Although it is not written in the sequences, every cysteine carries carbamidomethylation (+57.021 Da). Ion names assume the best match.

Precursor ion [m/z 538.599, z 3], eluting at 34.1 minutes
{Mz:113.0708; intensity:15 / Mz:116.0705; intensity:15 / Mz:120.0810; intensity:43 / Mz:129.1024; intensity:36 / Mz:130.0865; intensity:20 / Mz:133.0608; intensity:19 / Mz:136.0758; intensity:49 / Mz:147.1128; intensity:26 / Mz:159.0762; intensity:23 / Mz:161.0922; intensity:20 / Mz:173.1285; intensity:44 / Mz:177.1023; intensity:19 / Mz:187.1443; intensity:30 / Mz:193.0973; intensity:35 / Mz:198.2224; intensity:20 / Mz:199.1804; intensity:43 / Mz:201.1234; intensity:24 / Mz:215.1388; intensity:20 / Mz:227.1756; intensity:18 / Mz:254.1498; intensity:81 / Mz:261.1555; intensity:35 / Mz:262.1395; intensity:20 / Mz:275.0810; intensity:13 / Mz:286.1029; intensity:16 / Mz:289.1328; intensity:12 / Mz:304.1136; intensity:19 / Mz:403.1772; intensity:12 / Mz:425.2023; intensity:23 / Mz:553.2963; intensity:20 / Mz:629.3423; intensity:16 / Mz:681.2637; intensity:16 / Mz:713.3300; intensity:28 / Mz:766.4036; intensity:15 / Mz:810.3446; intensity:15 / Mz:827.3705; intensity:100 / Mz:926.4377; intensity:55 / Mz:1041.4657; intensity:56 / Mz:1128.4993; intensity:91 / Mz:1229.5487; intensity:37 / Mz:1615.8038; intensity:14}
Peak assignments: 147.11 [y1], 262.14 [y2], 425.20 [y3], 553.30 [y4], 713.33 [y5], 827.37 [y6], 926.44 [y7], 1041.47 [y8], 1128.50 [y9], 1229.55 [y10], 159.08 [b2], 129.10 [y1-H2O], 130.09 [y1-NH3], 810.34 [y6-NH3], 254.15 [b3-H2O], 173.13 [internal SL-CO], 187.14 [internal LT-CO], 199.18 [internal LL-CO], 201.12 [internal SL], 215.14 [internal LT], 227.18 [internal LL], 275.08 [internal NC], 286.10 [internal TSD-H2O], 289.13 [internal CK], 304.11 [internal TSD], 403.18 [internal NCK], 136.08 [imm Y]
Suggested sequence: ASLLTSDVNCKYDK - 99%
Matched intensity: 77% | Bond coverage: 11 of 13 | From protein: Aconitate hydratase, mitochondrial (A0A3Q0KGR3) | Position in protein: 317-330 | Measured neutral mass: 1612.775 Da | Order not fixed by the main ion series: A1-S2

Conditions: Source species: Schistosoma mansoni. Sample conditions: material: esophageal fragment; time: adult, 45 days after mouse infection. The sample was digested using trypsin.